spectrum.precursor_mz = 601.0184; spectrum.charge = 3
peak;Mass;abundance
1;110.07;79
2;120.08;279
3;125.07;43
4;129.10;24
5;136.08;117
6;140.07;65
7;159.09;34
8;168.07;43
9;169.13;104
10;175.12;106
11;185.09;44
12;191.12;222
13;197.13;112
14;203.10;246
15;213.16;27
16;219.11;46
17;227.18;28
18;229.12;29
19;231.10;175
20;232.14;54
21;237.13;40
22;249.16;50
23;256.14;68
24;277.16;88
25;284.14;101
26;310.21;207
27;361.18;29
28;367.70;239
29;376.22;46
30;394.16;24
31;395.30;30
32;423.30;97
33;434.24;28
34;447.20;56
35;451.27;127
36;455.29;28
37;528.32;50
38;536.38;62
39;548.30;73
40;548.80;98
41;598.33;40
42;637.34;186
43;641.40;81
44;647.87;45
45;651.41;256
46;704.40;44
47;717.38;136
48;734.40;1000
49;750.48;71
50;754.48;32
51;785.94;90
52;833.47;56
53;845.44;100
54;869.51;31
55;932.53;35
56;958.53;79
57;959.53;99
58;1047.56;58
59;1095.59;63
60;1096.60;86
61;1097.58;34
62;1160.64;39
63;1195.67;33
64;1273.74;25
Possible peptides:
1. AFPVLLLDVVPWYLR (prob. 99%)
Modifications: none
Chemical formula: C91H137N19O19
Explained intensity: 67%
Bond coverage: 10 of 14
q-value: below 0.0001
Protein: GPI-anchor transamidase component PIGT (Pigt, Q8BXQ2)
Organism: Mus musculus
Assignments: [(120.08, "imm(F)"), (136.08, "imm(Y)"), (159.09, "imm(W)"), (169.13, "internal PV-CO"), (175.12, "y1"), (191.12, "a2"), (197.13, "internal PV"), (213.16, "internal VL"), (219.11, "b2"), (227.18, "internal LL"), (229.12, "internal LD"), (249.16, "internal YL-CO"), (256.14, "internal PW-CO"), (277.16, "internal YL"), (284.14, "internal PW"), (310.21, "internal PVL"), (367.70, "y5 2+"), (423.30, "internal PVLL"), (434.24, "y3-NH3"), (447.20, "internal PWY"), (451.27, "y3"), (455.29, "internal LLLD"), (528.32, "b5"), (536.38, "internal PVLLL"), (637.34, "y4"), (641.40, "b6"), (651.41, "internal PVLLLD"), (734.40, "y5"), (754.48, "b7"), (833.47, "y6"), (869.51, "b8"), (932.53, "y7"), (1047.56, "y8"), (1160.64, "y9"), (1273.74, "y10")]
Probable second peptide in the scan: TEYLVVHLQGSLVEGR (3+), giving b2 231.10, y2 232.14, y3 361.18, b3 394.16, y8 845.44, y9 958.53, y10 1095.59

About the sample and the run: Organism: Mus musculus. Recorded for this sample: genotype: wild type; material: intestine; extract: integral membrane fraction (carbonate-extracted); time: adult. The digesting enzyme was trypsin.